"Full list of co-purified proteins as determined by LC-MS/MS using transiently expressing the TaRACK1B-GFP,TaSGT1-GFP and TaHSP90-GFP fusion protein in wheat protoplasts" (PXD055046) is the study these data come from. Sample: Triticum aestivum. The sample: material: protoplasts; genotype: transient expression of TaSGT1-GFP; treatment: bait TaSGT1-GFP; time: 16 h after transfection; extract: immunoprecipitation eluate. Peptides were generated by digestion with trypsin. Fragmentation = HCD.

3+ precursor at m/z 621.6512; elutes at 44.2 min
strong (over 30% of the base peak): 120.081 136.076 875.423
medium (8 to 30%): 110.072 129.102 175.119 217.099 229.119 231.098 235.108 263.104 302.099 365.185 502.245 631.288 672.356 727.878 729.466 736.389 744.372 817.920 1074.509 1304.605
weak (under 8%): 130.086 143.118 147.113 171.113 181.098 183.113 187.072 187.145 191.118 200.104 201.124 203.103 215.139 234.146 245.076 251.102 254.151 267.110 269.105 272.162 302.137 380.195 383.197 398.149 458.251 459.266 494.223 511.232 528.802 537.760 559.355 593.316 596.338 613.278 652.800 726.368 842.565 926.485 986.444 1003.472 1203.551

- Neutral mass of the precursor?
  It is 1861.932 Da, since (m/z − 1.00728) × 3 gives that value.

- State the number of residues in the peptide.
  15 residues in total.

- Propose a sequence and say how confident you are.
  {"IDYQGTEISLERPWR": "firm, 99%"}

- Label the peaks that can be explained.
  136.076	Imm-Y
175.119	y1
201.124	a2
229.119	b2
458.251	y3
528.802	y8^2+
596.338	y4-H2O
672.356	y11^2+
726.368	y5-NH3
727.878	y12-NH3^2+
736.389	y12^2+
817.920	y13^2+
926.485	y7-NH3
Probable second peptide in the scan: FDEGLTEAQMIEHMSK, charge 3, m/z 622.62; its peaks: y1 147.113, y2 234.146, b2 263.104, y3 365.185, y4 502.245, y5 631.288, y6 744.372, y8 1003.472, y9 1074.509, y10 1203.551, y11 1304.605